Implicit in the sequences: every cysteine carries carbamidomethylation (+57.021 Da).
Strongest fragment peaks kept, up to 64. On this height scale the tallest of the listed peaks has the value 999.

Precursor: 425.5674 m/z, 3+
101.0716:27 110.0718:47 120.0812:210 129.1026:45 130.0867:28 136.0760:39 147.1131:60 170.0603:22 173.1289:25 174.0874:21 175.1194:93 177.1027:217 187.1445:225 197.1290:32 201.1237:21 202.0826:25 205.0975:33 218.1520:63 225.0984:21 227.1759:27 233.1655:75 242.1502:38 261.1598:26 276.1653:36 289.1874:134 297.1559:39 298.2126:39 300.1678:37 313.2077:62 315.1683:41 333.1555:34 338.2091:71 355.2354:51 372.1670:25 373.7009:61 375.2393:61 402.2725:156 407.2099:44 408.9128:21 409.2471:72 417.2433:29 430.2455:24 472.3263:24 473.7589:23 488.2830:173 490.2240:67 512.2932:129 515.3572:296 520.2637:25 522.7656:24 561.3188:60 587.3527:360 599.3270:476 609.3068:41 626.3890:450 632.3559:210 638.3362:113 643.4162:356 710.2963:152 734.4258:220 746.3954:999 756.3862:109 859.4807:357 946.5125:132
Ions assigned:
- imm H, 110.0718
- imm F, 120.0812
- internal SL-CO, 173.1289
- internal NS-CO, 174.0874
- y(1), 175.1194
- a(2), 187.1445
- b(2)-H2O, 197.1290
- internal SL, 201.1237
- internal NS, 202.0826
- internal SH, 225.0984
- internal LF-CO, 233.1655
- internal LF, 261.1598
- y(2), 276.1653
- internal INS-H2O, 297.1559
- y(5)²⁺, 300.1678
- internal INS, 315.1683
- internal FSH, 372.1670
- y(6)²⁺, 373.7009
- y(3), 375.2393
- y(7)²⁺, 430.2455
- y(8)²⁺, 473.7589
- y(4), 512.2932
- y(5), 599.3270
- y(6), 746.3954
- y(7), 859.4807
- y(8), 946.5125
Interpretation: TINSLFSHVTR (confidence 99%)
Mods: none
Monoisotopic mass: 1273.6779 Da
Error: +1.9 ppm
Bonds covered: 8 of 10
Protein match: Lectin family protein (BN1205_075500, A0A0F7UWS3)
Location: 497-507
Neutral mass: 1273.680 Da

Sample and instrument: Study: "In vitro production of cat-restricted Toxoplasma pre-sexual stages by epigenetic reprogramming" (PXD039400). Organisms in this study: Homo sapiens and Toxoplasma gondii RH. Experimental condition: strain: RH AP2XII-1 mAID / AP2XI-2 mAID; material: infected human foreskin fibroblast cells; genotype: AP2XII-1 and AP2XI-2 conditional double knockdown (auxin-inducible degron); treatment: indole-3-acetic acid (AP2 depletion); time: 48 h; medium: DMEM with 10% fetal bovine serum. The digesting enzyme was trypsin. Acquisition instrument: Q Exactive HF.